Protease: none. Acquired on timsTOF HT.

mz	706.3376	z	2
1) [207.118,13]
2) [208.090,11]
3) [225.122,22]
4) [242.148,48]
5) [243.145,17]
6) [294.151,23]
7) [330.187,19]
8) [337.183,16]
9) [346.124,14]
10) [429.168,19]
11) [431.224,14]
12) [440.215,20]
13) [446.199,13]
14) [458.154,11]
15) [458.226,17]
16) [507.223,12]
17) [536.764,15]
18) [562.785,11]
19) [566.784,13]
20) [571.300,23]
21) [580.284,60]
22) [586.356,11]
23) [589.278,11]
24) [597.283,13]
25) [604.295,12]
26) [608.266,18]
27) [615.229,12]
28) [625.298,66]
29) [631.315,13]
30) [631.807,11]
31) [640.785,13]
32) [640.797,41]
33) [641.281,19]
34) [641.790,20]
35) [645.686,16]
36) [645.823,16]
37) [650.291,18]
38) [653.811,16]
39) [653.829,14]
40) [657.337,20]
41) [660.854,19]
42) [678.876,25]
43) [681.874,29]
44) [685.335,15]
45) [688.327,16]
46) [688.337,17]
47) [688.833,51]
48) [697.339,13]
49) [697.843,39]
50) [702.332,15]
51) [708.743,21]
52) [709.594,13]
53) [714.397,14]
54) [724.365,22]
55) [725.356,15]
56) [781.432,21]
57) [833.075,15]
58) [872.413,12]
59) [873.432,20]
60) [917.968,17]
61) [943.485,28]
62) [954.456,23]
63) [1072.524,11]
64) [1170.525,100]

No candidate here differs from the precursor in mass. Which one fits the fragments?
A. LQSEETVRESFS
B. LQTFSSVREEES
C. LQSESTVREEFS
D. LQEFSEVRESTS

The answer is LQSEETVRESFS, option A. Matching b and y ions: 12 for A, 3 for B, 6 for C and 3 for D.

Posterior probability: 99%
Labelled peaks: b2-NH3+ = 225.122 | b2+ = 242.148 | internal SEE = 346.124 | b4-H2O+ = 440.215 | b4+ = 458.226 | b9++ = 536.764 | b10++ = 580.284 | y5-NH3+ = 608.266 | y5+ = 625.298 | y11-H2O++ = 640.797 | y11-NH3++ = 641.281 | b11++ = 653.811 | b6+ = 688.327 | parent-H2O++ = 697.339 | y6+ = 724.365 | b8+ = 943.485 | y8+ = 954.456 | b9+ = 1072.524 | y10+ = 1170.525